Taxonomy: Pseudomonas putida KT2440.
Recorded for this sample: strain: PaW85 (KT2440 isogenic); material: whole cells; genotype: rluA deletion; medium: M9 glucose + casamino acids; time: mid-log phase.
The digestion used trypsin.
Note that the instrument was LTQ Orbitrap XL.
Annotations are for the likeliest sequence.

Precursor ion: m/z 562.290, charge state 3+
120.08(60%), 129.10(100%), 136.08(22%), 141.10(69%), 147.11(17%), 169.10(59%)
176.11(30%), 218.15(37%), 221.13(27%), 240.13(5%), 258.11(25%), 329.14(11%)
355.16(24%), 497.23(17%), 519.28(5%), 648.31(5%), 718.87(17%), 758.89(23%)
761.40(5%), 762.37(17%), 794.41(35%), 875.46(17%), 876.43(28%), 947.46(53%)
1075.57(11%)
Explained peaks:
* 147.11 = y1 +K
* 218.15 = y2 +A
* 519.28 = y5 +ATE
* 648.31 = y6 +E
* 761.40 = y7 +L
* 876.43 = y8 +D
* 947.46 = y9 +A
* 1075.57 = y10 +K
* 758.89 = y15²⁺
* 794.41 = y16²⁺ +A
* 169.10 = b2 +PA
* 240.13 = b3 +A
* 355.16 = b4 +D
* 497.23 = b6 +AA
* 129.10 = y1-H2O
* 141.10 = a2
* 258.11 = internal AAD
* 329.14 = internal AADA
Candidate sequences:
  PAADAALKADLEATEAK (90%)
Modifications: none
Chemical formula: C72H121N19O27
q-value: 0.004
Protein: Imelysin-like domain-containing protein (PP_0913, Q88PD7)
Taxon: Pseudomonas putida
Measured neutral mass: 1683.848 Da
Order not fixed by the main ion series: A13-E15